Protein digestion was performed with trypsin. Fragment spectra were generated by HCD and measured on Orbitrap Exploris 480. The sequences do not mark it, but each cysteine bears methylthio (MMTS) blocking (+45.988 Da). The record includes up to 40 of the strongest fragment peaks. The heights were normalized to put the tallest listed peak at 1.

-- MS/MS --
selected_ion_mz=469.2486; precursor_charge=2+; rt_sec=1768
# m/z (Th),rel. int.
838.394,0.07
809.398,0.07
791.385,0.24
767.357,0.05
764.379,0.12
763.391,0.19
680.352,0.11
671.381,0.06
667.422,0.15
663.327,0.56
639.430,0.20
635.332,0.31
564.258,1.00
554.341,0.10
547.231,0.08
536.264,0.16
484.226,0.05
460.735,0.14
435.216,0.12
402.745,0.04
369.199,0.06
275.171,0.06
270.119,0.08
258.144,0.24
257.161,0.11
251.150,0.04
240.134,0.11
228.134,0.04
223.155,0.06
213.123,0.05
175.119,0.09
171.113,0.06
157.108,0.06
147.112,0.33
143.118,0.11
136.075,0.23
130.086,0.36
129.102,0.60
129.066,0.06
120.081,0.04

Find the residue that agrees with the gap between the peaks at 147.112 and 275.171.
The separation is 128.059, consistent with glutamine (Q) at residue mass 128.059.

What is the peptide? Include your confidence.
RFMEVQK (confidence 95%)

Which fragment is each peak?
120.081 (imm F); 129.102 (y1-H2O); 130.086 (y1-NH3); 147.112 (y1); 228.134 (internal VQ); 257.161 (y2-H2O); 258.144 (y2-NH3); 275.171 (y2); 435.216 (b3); 460.735 (prec-NH3 2+); 536.264 (a4); 547.231 (b4-NH3); 564.258 (b4); 635.332 (a5); 663.327 (b5); 763.391 (a6); 791.385 (b6)